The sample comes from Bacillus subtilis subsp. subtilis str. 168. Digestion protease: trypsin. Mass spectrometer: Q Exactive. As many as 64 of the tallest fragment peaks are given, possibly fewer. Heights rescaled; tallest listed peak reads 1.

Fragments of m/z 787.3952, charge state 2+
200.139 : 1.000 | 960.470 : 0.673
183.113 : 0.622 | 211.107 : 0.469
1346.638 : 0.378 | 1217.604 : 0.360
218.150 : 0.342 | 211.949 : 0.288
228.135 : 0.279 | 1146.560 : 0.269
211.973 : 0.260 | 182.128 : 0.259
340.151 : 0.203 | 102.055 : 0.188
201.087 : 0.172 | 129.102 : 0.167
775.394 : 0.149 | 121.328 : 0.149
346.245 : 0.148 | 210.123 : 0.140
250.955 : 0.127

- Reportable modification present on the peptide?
  None.

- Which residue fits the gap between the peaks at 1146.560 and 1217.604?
  The spacing of 71.044 matches alanine (A), whose residue mass is 71.037.

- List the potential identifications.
  QVEASVANNEADKAK [firm, 99%]

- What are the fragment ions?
  y2 at 218.15, y3 at 346.25, y7 at 775.39, y9 at 960.47, y11 at 1146.56, y12 at 1217.60, y13 at 1346.64, b2 at 228.14, y1-H2O at 129.10, b2-H2O at 210.12, b2-NH3 at 211.11, b3-NH3 at 340.15, a2 at 200.14, internal-EA at 201.09, imm(E) at 102.06

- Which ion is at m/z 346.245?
  The identity of the m/z 346.245 peak is y3: the last 3 residues (KAK), charge 1+.

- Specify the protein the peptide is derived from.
  Small ribosomal subunit protein bS20 (rpsT, P21477), residues 34 to 48.

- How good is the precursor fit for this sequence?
  theoretical_mz=787.3945; error=+0.9 ppm.

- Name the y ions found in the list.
  y2, y3, y7, y9, y11, y12 and y13.